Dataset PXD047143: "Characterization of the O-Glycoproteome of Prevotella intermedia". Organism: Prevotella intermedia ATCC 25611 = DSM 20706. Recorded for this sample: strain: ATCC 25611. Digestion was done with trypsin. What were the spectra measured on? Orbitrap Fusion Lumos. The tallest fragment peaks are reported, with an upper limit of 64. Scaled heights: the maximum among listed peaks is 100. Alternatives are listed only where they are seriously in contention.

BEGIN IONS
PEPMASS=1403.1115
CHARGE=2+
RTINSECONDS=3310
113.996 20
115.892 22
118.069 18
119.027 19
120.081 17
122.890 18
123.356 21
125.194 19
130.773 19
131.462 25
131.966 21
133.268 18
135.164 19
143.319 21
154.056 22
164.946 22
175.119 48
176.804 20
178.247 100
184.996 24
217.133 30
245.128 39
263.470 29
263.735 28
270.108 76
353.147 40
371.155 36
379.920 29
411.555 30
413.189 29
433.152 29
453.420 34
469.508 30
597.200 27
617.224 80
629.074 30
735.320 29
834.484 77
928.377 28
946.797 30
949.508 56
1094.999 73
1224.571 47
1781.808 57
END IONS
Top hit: [+26.0157]-NETMDPFYGTGNDIC[+57.0215]DDFKEALAR (40%)
Measured neutral mass: 2804.208 Da
Peaks accounted for:
120.081: imm F
175.119: y1
217.133: PF-CO internal
245.128: PF internal
270.108: b2
353.147: b3-H2O
371.155: b3
617.224: b5
834.484: y7
949.508: y8
1094.999: y19²⁺
1224.571: y10
1781.808: y16